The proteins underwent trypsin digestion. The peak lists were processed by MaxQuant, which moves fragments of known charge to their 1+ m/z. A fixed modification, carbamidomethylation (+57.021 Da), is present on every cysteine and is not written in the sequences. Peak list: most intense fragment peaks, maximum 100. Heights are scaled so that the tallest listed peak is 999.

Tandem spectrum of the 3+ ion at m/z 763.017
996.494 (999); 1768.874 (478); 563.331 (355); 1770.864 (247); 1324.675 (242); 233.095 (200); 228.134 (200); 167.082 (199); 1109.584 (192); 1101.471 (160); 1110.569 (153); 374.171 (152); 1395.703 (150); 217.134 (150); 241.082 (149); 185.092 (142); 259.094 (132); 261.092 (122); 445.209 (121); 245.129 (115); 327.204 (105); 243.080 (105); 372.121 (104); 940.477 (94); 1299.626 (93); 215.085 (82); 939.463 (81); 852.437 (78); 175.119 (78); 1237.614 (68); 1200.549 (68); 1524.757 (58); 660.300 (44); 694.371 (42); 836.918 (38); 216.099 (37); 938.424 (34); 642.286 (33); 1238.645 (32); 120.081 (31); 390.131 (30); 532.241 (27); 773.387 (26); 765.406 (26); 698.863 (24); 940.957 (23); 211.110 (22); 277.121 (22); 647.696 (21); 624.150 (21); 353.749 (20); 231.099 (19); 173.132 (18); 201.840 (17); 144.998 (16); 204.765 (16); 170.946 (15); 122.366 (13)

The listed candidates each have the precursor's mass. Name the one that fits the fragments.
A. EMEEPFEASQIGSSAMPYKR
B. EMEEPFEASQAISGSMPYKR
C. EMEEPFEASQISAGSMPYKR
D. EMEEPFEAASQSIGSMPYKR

A, which is EMEEPFEASQIGSSAMPYKR. How many b and y ions does each candidate match? 15 for A, 11 for B, 12 for C and 9 for D.

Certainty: very high, 99%
Peak identities:
120.081 immonium F
175.119 y1
216.099 int. SQ
217.134 int. PF-CO
231.099 int. EE-CO
233.095 a2
241.082 int. EE-H2O
243.080 b2-H2O
245.129 int. PF
259.094 int. EE
261.092 b2
277.121 int. FE
372.121 b3-H2O
374.171 int. EPF
390.131 b3
445.209 int. PFEA
532.241 int. PFEAS
563.331 y4
660.300 int. PFEASQ
694.371 y5
765.406 y6
852.437 y7
939.463 y8
940.957 y17-NH3++
996.494 y9
1109.584 y10
1237.614 y11
1324.675 y12
1395.703 y13
1524.757 y14
1768.874 y16